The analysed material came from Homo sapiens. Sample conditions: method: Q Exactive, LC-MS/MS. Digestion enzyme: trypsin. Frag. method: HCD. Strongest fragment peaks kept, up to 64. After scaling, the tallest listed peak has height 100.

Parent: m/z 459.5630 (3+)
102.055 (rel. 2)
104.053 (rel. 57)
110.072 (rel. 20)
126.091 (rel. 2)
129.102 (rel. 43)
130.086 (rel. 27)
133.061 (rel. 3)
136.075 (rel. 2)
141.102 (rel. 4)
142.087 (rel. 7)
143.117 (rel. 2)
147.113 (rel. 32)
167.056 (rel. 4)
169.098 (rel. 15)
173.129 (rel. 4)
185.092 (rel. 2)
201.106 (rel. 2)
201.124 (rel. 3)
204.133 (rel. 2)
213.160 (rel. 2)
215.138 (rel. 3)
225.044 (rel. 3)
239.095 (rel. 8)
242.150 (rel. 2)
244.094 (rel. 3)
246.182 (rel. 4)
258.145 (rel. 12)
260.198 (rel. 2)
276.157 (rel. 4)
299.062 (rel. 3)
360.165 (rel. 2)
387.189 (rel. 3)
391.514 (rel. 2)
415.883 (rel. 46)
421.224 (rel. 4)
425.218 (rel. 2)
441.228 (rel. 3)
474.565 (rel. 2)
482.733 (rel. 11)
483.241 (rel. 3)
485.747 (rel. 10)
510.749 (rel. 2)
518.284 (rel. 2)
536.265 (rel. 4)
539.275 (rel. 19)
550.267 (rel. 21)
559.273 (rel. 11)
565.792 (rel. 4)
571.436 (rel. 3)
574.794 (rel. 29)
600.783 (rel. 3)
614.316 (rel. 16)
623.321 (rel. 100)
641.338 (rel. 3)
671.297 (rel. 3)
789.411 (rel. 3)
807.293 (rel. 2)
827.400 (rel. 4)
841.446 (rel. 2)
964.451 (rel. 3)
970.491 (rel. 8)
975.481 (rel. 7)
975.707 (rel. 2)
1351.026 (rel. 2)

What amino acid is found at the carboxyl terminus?
Lysine (K)

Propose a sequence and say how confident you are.
- MPALHRHEEEK (0.99)

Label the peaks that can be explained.
* 623.321 = y10^2
* 104.053 = immonium M
* 415.883 = y10^3
* 129.102 = y1-H2O
* 147.113 = y1
* 574.794 = y9^2
* 130.086 = y1-NH3
* 110.072 = immonium H
* 539.275 = y8^2
* 614.316 = y10-H2O^2
* 169.098 = PA internal
* 258.145 = y2-H2O
* 482.733 = y7^2
* 276.157 = y2
* 565.792 = y9-H2O^2
* 827.400 = y6
* 141.102 = PA-CO internal
* 387.189 = y3-H2O
* 964.451 = y7
* 671.297 = y5
* 102.055 = immonium E
* 201.106 = a2